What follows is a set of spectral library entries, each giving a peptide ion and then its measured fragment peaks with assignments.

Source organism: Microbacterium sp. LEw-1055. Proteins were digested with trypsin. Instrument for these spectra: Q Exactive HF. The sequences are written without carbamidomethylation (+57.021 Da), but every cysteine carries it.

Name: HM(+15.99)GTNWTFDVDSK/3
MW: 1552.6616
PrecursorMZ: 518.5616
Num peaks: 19
110.072 47 imm(H)
120.081 33 imm(F)
129.103 28 y1-H2O
130.065 100
130.087 8 y1-NH3
136.076 8
147.113 24 y1
159.092 47 imm(W)
167.056 7
175.119 8
213.142 20
221.102 10 b2-CH4SO
234.145 33 y2
260.113 25
285.101 9 b2
299.062 33
349.172 11 y3
557.219 7 b5
710.325 8 y6
Certainty: 98%

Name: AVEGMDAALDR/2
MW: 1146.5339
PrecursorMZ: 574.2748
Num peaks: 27
84.045 13 imm(E-H2O)
84.081 4
86.091 3
86.097 16 imm(L/I)
102.056 5 imm(E)
104.053 12 imm(M)
110.072 11
120.081 5
143.082 3 internal AA
143.118 100 a2
158.093 4 y1-NH3
171.113 40 b2
175.119 52 y1
201.123 5 internal VE-CO
213.079 6
229.119 4 internal VE
272.171 19
273.120 4 y2-NH3
290.146 3 y2
300.101 6
403.232 5 y3
415.132 4
474.268 11 y4
545.303 26 y5
660.331 16 y6
848.392 17 y8
977.431 14 y9
Certainty: 99%

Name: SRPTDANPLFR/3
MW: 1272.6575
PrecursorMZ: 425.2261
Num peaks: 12
120.081 22 imm(F)
175.119 43 y1
227.113 44 b2-NH3
244.138 18 b2
302.663 19
305.163 14 y2-NH3
322.187 43 y2
354.472 14
435.267 27 y3
532.323 100 y4
557.268 98 b5
628.311 22 b6
Certainty: 99%